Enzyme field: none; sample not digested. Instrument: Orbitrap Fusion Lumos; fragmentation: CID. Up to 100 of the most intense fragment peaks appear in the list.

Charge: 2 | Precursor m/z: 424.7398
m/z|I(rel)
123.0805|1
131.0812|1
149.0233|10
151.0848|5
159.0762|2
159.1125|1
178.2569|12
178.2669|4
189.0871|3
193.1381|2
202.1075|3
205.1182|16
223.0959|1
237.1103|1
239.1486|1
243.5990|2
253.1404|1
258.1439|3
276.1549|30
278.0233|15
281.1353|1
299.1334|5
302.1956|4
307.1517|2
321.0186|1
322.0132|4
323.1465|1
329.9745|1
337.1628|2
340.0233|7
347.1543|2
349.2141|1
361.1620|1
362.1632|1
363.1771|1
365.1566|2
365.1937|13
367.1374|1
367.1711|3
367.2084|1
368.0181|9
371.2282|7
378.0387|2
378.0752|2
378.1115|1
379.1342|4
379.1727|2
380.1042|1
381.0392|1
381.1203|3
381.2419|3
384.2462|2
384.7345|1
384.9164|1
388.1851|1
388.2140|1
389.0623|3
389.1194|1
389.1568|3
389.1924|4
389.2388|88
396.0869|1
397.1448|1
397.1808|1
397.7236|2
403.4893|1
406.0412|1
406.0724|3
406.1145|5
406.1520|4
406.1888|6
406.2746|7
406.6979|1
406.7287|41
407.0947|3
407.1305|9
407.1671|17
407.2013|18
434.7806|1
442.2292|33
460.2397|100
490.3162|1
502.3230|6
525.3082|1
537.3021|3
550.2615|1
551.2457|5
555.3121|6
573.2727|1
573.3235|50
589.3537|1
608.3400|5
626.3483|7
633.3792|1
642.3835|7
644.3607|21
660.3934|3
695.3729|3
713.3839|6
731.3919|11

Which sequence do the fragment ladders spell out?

The precursor appears at m/z 424.7398 with charge 2+; its neutral mass is 847.465 Da.

Reading from the C-terminal end, the y series starts at water plus a proton (19.018):
y2 205.1182: +186.1004 = a gap that fits S + V (order open)
y3 276.1549: +71.0367 = A
y4 389.2388: +113.0839 = L/I
y5 502.3230: +113.0842 = L/I
y6 589.3537: +87.0307 = S
y7 660.3934: +71.0397 = A
From the last y ion to the intact peptide (MH+): 188.08 = a gap that fits G + M, or S + T (order open)

For the b series, read from the N-terminus and start from a proton (1.007):
b2 189.0871: +188.0798 = a gap that fits G + M, or S + T (order open)
b4 347.1543: +158.0672 = a gap that fits A + S, or G + T (order open)
b5 460.2397: +113.0854 = L/I
b6 573.3235: +113.0838 = L/I
b7 644.3607: +71.0372 = A
b8 731.3919: +87.0312 = S
Step from the last b ion to MH+ less water: 99.07 = V

Partial sequence: [188.0798]ASLLASV. L is written for L/I.

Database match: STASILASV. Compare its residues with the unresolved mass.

Gap 188.0798 -> ST (188.080)
Peptide mass: 847.465 Da (calculated).

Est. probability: 99%
Explained peaks:
y2	205.1182
y3	276.1549
y4	389.2388
y5	502.3230
y6	589.3537
y7	660.3934
b2	189.0871
b4	347.1543
b5	460.2397
b6	573.3235
b7	644.3607
b8	731.3919
y3-H2O	258.1439
y4-H2O	371.2282
y7-H2O	642.3835
b5-H2O	442.2292
b6-H2O	555.3121
b7-H2O	626.3483
b8-H2O	713.3839
int(AS-CO)	131.0812
int(AS)	159.0762